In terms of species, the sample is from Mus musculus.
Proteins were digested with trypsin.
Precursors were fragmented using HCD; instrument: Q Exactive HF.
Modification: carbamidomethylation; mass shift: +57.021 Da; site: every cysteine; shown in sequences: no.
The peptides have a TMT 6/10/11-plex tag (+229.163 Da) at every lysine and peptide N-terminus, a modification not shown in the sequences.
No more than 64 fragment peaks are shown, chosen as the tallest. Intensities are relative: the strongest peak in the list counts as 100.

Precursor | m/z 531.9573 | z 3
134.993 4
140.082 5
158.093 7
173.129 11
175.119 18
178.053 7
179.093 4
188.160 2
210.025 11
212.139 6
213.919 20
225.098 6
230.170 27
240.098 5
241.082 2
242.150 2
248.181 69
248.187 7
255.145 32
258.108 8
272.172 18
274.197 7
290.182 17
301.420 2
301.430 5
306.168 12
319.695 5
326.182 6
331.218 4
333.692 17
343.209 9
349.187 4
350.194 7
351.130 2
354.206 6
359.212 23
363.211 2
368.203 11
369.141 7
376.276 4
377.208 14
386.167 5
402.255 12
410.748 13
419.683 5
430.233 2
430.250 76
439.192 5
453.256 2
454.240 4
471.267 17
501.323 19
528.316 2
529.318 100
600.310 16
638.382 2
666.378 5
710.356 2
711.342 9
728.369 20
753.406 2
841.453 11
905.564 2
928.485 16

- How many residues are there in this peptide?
  It contains 12 residues.

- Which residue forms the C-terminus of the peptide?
  Arginine (R)

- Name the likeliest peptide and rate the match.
  EAVHSLQEQAPR (secure)

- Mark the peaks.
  [(175.119, "y1"), (272.172, "y2"), (343.209, "y3"), (471.267, "y4"), (600.310, "y5"), (728.369, "y6"), (841.453, "y7"), (928.485, "y8"), (359.212, "b1"), (430.250, "b2"), (529.318, "b3"), (666.378, "b4"), (333.692, "b4++"), (753.406, "b5"), (377.208, "b5++"), (158.093, "y1-NH3"), (255.145, "y2-NH3"), (326.182, "y3-NH3"), (453.256, "y4-H2O"), (454.240, "y4-NH3"), (710.356, "y6-H2O"), (711.342, "y6-NH3"), (368.203, "b5-H2O++"), (331.218, "a1"), (402.255, "a2"), (501.323, "a3"), (638.382, "a4"), (225.098, "internal HS"), (240.098, "internal QE-H2O"), (242.150, "internal LQ"), (258.108, "internal QE"), (386.167, "internal QEQ"), (230.170, "whole tag")]

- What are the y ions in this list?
  y1, y2, y3, y4, y5, y6, y7 and y8.

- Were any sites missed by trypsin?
  None.